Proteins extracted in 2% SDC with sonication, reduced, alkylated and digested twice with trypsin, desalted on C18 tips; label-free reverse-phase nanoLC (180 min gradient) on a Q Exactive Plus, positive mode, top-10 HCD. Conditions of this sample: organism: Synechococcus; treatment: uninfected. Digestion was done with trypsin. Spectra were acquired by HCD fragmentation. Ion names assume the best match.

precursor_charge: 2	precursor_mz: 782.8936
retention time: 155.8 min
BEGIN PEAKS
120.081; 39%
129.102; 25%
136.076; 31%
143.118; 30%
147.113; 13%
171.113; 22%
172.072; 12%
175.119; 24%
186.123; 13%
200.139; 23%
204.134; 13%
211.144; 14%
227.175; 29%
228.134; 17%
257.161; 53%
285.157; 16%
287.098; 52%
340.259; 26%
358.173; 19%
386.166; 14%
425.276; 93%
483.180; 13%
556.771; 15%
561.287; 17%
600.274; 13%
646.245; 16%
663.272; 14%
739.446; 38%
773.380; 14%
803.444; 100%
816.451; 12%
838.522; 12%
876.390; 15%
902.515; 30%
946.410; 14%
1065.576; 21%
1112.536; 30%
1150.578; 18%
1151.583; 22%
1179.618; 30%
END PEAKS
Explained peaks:
ion	m/z
y1+ +R	175.119
y7+	803.444
y8+ +V	902.515
y9+ +Y	1065.576
y10+ +N	1179.618
b3+ +DGN	287.098
b4+ +V	386.166
b6+ +NY	663.272
y7-CH4SO+	739.446
b5-NH3+	483.180
b6-NH3+	646.245
a4+	358.173
imm(Y)	136.076
Likeliest peptide: DGNVNYVPLM[Oxidation]ALSR
Chance of being right: 90%
Runners-up: none in contention
Mods: oxidation on M10; Mass error: +0.7 ppm; Cleavages seen: 6 of 13; Precursor neutral mass: 1563.773 Da; Stretches of unproven order: D1-N3, P8-S13